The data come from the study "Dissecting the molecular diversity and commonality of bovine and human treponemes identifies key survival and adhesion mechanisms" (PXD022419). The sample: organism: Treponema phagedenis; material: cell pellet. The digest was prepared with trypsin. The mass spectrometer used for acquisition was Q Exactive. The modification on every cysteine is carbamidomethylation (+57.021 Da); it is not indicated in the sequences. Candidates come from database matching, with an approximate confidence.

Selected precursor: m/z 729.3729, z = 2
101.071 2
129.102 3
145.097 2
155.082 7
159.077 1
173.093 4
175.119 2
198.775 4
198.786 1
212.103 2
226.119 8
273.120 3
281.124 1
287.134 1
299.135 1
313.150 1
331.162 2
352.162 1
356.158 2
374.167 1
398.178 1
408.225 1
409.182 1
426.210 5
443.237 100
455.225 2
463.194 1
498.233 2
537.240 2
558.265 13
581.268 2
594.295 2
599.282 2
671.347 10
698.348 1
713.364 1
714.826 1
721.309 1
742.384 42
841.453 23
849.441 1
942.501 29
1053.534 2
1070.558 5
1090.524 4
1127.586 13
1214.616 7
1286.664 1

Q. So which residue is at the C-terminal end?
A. That is arginine (R).

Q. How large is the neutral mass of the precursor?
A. The expression (m/z − 1.00728) × 2 evaluates to 1456.731 Da.

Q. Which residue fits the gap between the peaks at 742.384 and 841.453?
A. The gap is 99.069, which matches valine (V), residue mass 99.068.

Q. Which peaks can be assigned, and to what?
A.
443.237	y(4)
742.384	y(7)
942.501	y(9)
841.453	y(8)
558.265	y(5)
1127.586	y(11)
671.347	y(6)
226.119	b(3)-H2O
155.082	b(2)-H2O
1214.616	y(12)
1070.558	y(10)
426.210	y(4)-NH3
173.093	b(2)
273.120	internal SGQ
212.103	internal PN
498.233	b(6)-H2O
175.119	y(1)
145.097	a(2)
599.282	b(7)-H2O
1053.534	y(10)-NH3
331.162	b(4)
101.071	imm Q
287.134	internal GQT
313.150	b(4)-H2O
374.167	internal SGQT
698.348	b(8)-H2O
159.077	internal AS

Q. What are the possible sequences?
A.
1) ATASGQTVAIDPNGR (firm, 99%)